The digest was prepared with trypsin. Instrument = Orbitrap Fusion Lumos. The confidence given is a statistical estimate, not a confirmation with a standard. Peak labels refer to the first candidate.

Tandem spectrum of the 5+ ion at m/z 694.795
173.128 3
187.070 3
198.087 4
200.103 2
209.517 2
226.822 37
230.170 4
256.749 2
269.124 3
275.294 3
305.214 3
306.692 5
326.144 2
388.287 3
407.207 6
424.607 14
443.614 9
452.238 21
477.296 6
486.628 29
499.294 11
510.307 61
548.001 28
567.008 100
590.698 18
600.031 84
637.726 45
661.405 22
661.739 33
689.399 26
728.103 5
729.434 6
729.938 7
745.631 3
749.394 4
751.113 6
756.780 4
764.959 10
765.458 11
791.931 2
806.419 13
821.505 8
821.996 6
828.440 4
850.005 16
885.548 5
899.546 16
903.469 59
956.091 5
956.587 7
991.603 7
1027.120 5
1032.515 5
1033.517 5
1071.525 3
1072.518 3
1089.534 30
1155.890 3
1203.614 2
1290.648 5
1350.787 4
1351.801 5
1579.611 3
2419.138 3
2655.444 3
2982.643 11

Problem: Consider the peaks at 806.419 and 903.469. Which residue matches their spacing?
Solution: The spacing of 97.050 matches proline (P), whose residue mass is 97.053.

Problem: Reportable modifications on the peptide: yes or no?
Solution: Yes. The peptide carries the following: a TMTpro tag on the N-terminus and a TMTpro tag on K6.

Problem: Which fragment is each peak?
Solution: {"567.01": "b11^3", "600.03": "b12^3", "510.31": "b9^3", "903.47": "y8", "637.73": "b13^3", "661.74": "b14^3 isotope", "1089.53": "y10", "486.63": "b8^3", "548.00": "b10^3", "661.41": "b14^3", "452.24": "y8^2", "850.01": "b11^2", "899.55": "b12^2", "424.61": "b6^3", "806.42": "y7", "499.29": "b2", "765.46": "b9^2 isotope", "764.96": "b9^2", "443.61": "b7^3", "821.51": "b10^2", "729.94": "b8^2 isotope", "991.60": "b14^2", "956.59": "b13^2 isotope", "729.43": "b8^2", "407.21": "y3", "1033.52": "y9 isotope", "956.09": "b13^2", "1027.12": "b15^2", "306.69": "b3^2", "1032.52": "y9", "749.39": "y6", "756.78": "b17^3", "187.07": "internal-GE", "1071.53": "y10-18", "305.21": "tag ion", "200.10": "internal-AQ"}

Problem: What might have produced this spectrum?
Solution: (tmtpro)-GHIINK(tmtpro)GEAIGVIAAQSIGEPGTQLTMR
Probability correct: 0.99
Could also be: none